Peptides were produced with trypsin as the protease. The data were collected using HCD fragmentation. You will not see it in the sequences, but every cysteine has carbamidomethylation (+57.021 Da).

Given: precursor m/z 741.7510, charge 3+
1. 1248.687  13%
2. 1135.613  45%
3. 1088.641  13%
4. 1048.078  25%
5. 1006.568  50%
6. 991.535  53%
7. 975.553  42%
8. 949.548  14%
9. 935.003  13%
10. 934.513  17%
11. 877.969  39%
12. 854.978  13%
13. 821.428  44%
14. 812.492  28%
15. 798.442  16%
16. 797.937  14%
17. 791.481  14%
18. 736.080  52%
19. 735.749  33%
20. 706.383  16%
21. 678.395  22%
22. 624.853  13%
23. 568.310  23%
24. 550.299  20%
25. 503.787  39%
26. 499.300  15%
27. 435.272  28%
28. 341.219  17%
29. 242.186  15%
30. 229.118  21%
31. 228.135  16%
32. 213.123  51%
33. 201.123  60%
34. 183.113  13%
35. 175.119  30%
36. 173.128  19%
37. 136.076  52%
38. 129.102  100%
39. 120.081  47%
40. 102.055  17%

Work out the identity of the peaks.
175.12 y1 +R, 435.27 y3 +FL, 550.30 y4 +D, 678.40 y5 +K, 791.48 y6 +L, 949.55 y8 +GT, 1006.57 y9 +G, 503.79 y9²⁺, 1135.61 y10 +E, 568.31 y10²⁺, 1248.69 y11 +I, 624.85 y11²⁺, 706.38 y12²⁺ +Y, 821.43 y14²⁺ +TE, 877.97 y15²⁺ +L, 934.51 y16²⁺ +L, 991.54 y17²⁺ +N, 1048.08 y18²⁺ +L, 242.19 b2 +KL, 812.49 b7, 975.55 b8 +Y, 1088.64 b9 +I, 735.75 prec-H2O³⁺, 736.08 prec-NH3³⁺, 228.14 internal LN, 341.22 internal LNL, 102.06 E immonium, 120.08 F immonium, 136.08 Y immonium

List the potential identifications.
KLNLLTEYIEGGTLKDFLR
Probability correct: 99%

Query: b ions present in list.
b2, b7, b8 and b9.